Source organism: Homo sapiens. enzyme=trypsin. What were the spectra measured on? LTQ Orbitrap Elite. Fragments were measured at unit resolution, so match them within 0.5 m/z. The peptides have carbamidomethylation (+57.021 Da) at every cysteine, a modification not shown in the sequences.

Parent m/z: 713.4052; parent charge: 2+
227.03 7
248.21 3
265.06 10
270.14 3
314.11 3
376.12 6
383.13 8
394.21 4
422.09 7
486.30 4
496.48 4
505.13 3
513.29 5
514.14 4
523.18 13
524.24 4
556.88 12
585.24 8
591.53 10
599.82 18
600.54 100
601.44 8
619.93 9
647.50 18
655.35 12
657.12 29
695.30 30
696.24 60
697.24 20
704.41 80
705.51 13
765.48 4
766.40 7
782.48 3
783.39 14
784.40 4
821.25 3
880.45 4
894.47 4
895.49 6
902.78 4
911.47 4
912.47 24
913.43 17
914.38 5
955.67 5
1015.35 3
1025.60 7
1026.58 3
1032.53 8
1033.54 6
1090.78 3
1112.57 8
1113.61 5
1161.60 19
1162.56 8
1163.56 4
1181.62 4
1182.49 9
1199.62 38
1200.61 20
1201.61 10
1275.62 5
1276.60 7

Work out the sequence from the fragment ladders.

Neutral mass 1424.796 Da (precursor m/z 713.4052, 2+).

With water plus a proton (19.018) as the starting point, the y ladder from the C-terminus reads:
y2 265.06: +246.04 = perhaps D + M, or F + V, or M(+15.99) + V (order unknown)
y3 394.21: +129.15 = E
y4 523.18: +128.97 = E
y 655.35: +132.17 = an unresolved gap
y 783.39: +128.04 = K/Q
y 912.47: +129.08 = E
y 1025.60: +113.13 = L/I
y 1112.57: +86.97 = S
y 1199.62: +87.05 = S
MH+ minus the last y ion: 226.18 = perhaps E + P, or L/I + L/I (order unknown)

b series, reading in from the N-terminus, initial value a proton (1.007):
b2 227.03: +226.02 = perhaps E + P, or L/I + L/I (order unknown)
b3 314.11: +87.08 = S
b 1032.53: +718.42 = an unresolved gap
b 1161.60: +129.07 = E
b 1275.62: +114.02 = N
Last b -> MH+ - H2O (whole peptide): 132.17 = an unresolved gap

Result: <gap 226.02>SSLE(K/Q)<gap 132.17>EEN<gap 132.17>, incomplete where a mass is shown. L = Leu or Ile.

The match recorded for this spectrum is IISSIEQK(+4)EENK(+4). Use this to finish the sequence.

226.02 = II (calculated 226.168)
132.17 = K(+4) (calculated 132.120)
132.17 = K(+4) (calculated 132.120)
The peptide's calculated mass is 1424.796 Da.

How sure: secure, 99%
Annotated peaks:
| m/z | ion |
|---|---|
| 265.06 | y2+ |
| 394.21 | y3+ |
| 523.18 | y4+ |
| 655.35 | y5+ |
| 783.39 | y6+ |
| 912.47 | y7+ |
| 1025.60 | y8+ |
| 513.29 | y8++ |
| 1112.57 | y9+ |
| 556.88 | y9++ |
| 1199.62 | y10+ |
| 600.54 | y10++ |
| 657.12 | y11++ |
| 227.03 | b2+ |
| 314.11 | b3+ |
| 1032.53 | b9+ |
| 1161.60 | b10+ |
| 1275.62 | b11+ |
| 248.21 | y2-NH3+ |
| 376.12 | y3-H2O+ |
| 505.13 | y4-H2O+ |
| 765.48 | y6-H2O+ |
| 766.40 | y6-NH3+ |
| 894.47 | y7-H2O+ |
| 895.49 | y7-NH3+ |
| 1181.62 | y10-H2O+ |
| 1182.49 | y10-NH3+ |
| 486.30 | a5+ |
| 704.41 | parent-H2O++ |
| 524.24 | y4+ isotope |
| 784.40 | y6+ isotope |
| 913.43 | y7+ isotope |
| 1026.58 | y8+ isotope |
| 1033.54 | b9+ isotope |
| 1113.61 | y9+ isotope |
| 1162.56 | b10+ isotope |
| 1200.61 | y10+ isotope |